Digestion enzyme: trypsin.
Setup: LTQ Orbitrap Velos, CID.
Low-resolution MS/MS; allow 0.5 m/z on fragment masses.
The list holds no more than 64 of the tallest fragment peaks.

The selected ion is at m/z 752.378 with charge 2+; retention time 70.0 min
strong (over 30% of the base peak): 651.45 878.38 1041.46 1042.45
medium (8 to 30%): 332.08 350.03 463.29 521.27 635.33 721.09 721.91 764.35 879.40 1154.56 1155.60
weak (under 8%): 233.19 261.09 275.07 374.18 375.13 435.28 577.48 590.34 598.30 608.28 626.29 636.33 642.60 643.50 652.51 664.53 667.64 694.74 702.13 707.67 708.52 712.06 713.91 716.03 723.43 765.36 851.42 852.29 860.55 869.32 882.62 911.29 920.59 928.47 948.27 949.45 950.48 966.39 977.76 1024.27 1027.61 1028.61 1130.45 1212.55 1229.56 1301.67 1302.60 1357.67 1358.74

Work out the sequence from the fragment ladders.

A neutral mass of 1502.741 Da follows from the precursor at m/z 752.378 with charge 2+.

Reading from the C-terminal end, the y series starts at water plus a proton (19.018):
y2 275.07: +256.05 = perhaps K/Q + K/Q
y3 374.18: +99.11 = V
y4 521.27: +147.09 = F
y5 635.33: +114.06 = N
y6 764.35: +129.02 = E
y7 878.38: +114.03 = N
y8 1041.46: +163.08 = Y
y9 1154.56: +113.10 = L/I
y10 1301.67: +147.11 = F
Beyond the last y ion, up to the whole peptide (MH+): 202.08 = possibly A + M, or D + S, or T + T (order not shown)

b ions in order from the N-terminus, measured from a proton (1.007):
b ion 350.03: +349.02 = possibly W + Y (order not shown)
b ion 463.29: +113.26 = L/I
b ion 626.29: +163.00 = Y
b ion 869.32: +243.03 = possibly D + K/Q, or E + N, or G + W, or R + S (order not shown)
b ion 1130.45: +261.13 = possibly C(+57.02) + T, or F + N, or M(+15.99) + N (order not shown)
b ion 1229.56: +99.11 = V
b ion 1357.67: +128.11 = K/Q
Whole peptide (MH+, less water) minus the last b ion: 128.07 = K/Q

Sequence with mass gaps: [202.08]FLYNENFV(K/Q)(K/Q). Mass does not tell L from I, so L stands for either.

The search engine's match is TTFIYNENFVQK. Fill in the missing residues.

TT weighs 202.095, for the gap of 202.08.
The peptide's calculated mass is 1502.741 Da.

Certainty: high, 99%
Identified fragments: {"y2": 275.07, "b3-18": 332.08, "b3": 350.03, "y3": 374.18, "a4": 435.28, "b4": 463.29, "y4": 521.27, "a5": 598.30, "b5-18": 608.28, "b5": 626.29, "y5": 635.33, "y5 13C": 636.33, "y10^2": 651.45, "y6": 764.35, "y6 13C": 765.36, "b7-18": 851.42, "b7": 869.32, "y7": 878.38, "y7 13C": 879.40, "b8-17": 966.39, "y8": 1041.46, "y8 13C": 1042.45, "b9": 1130.45, "y9": 1154.56, "y9 13C": 1155.60, "b10-17": 1212.55, "b10": 1229.56, "y10": 1301.67, "y10 13C": 1302.60, "b11": 1357.67, "b11 13C": 1358.74}